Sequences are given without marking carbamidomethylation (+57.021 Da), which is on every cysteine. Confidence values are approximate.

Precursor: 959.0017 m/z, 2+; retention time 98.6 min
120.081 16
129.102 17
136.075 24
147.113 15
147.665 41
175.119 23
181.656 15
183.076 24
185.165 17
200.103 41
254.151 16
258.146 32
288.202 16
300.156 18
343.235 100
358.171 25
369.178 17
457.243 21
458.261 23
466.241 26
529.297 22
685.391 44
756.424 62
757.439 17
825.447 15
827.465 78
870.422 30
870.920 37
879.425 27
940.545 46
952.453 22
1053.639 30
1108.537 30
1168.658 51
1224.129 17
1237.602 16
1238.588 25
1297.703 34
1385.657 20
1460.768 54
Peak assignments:
m/z 147.113: y1 +K
m/z 343.235: y3 +PV
m/z 458.261: y4 +D
m/z 529.297: y5 +A
m/z 685.391: y7 +GV
m/z 756.424: y8 +A
m/z 827.465: y9 +A
m/z 940.545: y10 +L
m/z 1053.639: y11 +L
m/z 1168.658: y12 +D
m/z 1297.703: y13 +E
m/z 1460.768: y14 +Y
m/z 200.103: b2 +AQ
m/z 358.171: b4 +TG
m/z 457.243: b5 +V
m/z 129.102: y1-H2O
m/z 183.076: b2-NH3
m/z 258.146: int(TGV)
m/z 136.075: immonium Y
Top hit: AQTGVYEDLLAAGVADPVK
Confidence in the match: 0.99
Not ruled out: none
Chemical formula: C85H137N21O29 | Precursor mass error: -0.1 ppm | Bond coverage: 14 of 18 | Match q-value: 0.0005 | Measured neutral mass: 1915.989 Da | Cleavage: one end was not made by the enzyme

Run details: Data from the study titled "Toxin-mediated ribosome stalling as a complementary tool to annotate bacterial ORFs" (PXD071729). Taxon: Mycobacterium tuberculosis H37Rv. Digestion protease: trypsin. Measurements were performed with Orbitrap Eclipse as the instrument.